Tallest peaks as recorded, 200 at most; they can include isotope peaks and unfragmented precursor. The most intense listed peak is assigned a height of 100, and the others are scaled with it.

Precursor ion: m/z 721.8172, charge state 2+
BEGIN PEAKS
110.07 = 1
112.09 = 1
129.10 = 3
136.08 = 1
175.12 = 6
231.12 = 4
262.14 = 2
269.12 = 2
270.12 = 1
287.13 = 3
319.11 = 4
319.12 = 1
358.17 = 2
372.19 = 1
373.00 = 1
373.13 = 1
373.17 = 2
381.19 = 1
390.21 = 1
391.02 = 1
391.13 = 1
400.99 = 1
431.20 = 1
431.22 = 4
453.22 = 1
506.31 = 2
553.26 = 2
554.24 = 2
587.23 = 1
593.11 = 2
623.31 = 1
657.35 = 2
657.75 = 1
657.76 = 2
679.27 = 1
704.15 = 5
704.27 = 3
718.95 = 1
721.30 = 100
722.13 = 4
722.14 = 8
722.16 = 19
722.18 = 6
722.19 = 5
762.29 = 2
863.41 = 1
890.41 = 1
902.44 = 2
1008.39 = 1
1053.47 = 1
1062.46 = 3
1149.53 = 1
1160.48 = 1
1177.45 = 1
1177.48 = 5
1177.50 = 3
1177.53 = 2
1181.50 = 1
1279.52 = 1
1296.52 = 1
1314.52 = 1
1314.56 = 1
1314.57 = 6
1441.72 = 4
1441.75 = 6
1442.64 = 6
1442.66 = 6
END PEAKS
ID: KHDC(cam)SVYYQDK
Match confidence: 0.99
Mods: carbamidomethylation on C4
Calculated mass: 1441.6296 Da
Precursor mass error: -6.8 ppm
Matched intensity: 13%
Bond coverage: 8 of 10
Observed mass: 1441.620 Da
Labelled peaks: imm. H (110.07) | y1-18 (129.10) | imm. Y (136.08) | y2 (262.14) | y3-18 (372.19) | y3-17 (373.17) | b3 (381.19) | y3 (390.21) | y4 (553.26) | y7 (902.44) | b8 (1053.47) | y8 (1062.46) | y9-17 (1160.48) | y9 (1177.48) | b9 (1181.50) | b10-17 (1279.52) | b10 (1296.52) | y10 (1314.56) | p (1442.64)

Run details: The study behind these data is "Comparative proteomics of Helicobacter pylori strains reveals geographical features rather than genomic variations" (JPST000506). The peptides come from proteins digested with trypsin.